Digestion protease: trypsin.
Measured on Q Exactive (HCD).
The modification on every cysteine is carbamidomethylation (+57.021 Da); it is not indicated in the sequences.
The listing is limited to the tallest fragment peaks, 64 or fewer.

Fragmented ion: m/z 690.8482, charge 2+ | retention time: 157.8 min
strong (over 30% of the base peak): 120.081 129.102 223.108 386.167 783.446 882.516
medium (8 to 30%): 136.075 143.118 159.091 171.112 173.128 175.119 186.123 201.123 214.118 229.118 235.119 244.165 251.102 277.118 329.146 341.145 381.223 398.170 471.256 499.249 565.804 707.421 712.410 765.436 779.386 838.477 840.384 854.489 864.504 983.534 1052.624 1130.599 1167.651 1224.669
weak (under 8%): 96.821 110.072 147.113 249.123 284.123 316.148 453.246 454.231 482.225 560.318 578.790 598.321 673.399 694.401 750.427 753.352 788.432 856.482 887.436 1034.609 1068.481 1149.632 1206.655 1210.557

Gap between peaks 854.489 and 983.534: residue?
The observed gap, 129.045, agrees with the residue mass of glutamate (E), 129.043.

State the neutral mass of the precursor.
1379.682 Da [(m/z − 1.00728) × 2].

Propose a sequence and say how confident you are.
SYFEFNLVHPK [almost certain, 99%]

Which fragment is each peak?
y1 147.113, y2 244.165, y3 381.223, y6 707.421, y7 854.489, y8 983.534, y9 1130.599, y9(2+) 565.804, b2 251.102, b3 398.170, y1-H2O 129.102, a2 223.108, imm H 110.072, imm F 120.081, imm Y 136.075

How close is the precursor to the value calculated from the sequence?
Error in ppm: -4.0 (calculated m/z 690.8510).

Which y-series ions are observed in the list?
y1, y2, y3, y6, y7, y8 and y9.